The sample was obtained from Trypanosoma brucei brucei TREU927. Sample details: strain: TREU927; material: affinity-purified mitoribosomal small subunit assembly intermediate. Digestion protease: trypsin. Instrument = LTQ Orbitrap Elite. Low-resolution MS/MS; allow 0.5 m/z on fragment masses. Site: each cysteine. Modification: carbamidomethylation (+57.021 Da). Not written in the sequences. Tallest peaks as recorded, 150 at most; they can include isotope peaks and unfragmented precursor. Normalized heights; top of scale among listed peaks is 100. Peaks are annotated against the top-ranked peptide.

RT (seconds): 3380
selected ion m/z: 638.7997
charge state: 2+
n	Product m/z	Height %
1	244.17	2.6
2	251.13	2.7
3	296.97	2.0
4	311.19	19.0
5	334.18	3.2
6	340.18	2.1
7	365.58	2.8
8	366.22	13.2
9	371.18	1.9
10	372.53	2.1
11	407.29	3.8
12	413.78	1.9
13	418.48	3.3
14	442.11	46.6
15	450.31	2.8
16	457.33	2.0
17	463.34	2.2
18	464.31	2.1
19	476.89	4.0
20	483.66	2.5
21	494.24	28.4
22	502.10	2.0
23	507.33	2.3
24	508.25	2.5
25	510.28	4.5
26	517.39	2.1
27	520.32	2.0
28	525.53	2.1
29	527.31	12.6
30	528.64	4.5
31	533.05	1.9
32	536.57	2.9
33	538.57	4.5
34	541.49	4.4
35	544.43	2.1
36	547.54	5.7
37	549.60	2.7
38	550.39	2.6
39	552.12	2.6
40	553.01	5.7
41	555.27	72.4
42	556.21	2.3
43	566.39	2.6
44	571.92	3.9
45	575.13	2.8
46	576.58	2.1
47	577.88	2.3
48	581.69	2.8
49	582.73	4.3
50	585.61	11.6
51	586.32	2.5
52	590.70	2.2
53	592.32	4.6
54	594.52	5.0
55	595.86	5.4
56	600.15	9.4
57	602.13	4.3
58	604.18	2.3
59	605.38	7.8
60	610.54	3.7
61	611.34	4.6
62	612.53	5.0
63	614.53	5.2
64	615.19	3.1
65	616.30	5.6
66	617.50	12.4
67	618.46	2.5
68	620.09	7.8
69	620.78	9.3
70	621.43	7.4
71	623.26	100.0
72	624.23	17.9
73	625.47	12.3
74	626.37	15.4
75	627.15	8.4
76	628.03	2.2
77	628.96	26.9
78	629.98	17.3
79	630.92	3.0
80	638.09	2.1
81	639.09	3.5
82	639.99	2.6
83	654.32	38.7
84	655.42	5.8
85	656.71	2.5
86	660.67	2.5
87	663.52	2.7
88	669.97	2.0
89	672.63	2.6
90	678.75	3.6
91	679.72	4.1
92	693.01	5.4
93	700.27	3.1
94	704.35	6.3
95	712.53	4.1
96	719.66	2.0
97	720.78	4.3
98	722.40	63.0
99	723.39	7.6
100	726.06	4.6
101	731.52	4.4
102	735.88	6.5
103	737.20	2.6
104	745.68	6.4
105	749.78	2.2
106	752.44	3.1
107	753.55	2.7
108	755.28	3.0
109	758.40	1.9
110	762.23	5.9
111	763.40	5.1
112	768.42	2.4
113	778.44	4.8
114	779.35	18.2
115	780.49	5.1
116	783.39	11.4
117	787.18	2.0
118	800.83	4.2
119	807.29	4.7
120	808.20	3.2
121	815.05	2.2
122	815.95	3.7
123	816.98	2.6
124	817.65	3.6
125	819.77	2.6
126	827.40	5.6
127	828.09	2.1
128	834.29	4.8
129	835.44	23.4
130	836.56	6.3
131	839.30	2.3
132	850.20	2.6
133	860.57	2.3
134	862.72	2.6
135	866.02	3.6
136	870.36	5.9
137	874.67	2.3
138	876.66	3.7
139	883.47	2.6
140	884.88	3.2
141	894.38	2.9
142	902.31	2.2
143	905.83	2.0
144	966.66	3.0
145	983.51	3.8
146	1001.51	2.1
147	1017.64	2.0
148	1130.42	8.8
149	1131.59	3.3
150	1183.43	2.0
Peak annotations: b3 (311.19), y3 (407.29), b4 (442.11), y4 (494.24), a5 (527.31), b5 (555.27), b5 13C (556.21), y5 (623.26), y5 13C (624.23), a6 (626.37), b6 (654.32), b6 13C (655.42), y6-H2O (704.35), y6 (722.40), y6 13C (723.39), b7 (783.39), y7 (835.44), y7 13C (836.56), b8 (870.36), b9 (1001.51), b10 (1130.42), b10 13C (1131.59)
Best match: (pyro)-QAQMLVESMEK, probability 0.99
Precursor error: +0.7 ppm | Bond coverage: 8 of 10 | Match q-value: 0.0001 | Protein: 39S ribosomal protein L28, mitochondrial (Tb06.4F7.280, Q586A2) | Taxon: Trypanosoma brucei | Order not fixed by the main ion series: Q1-Q3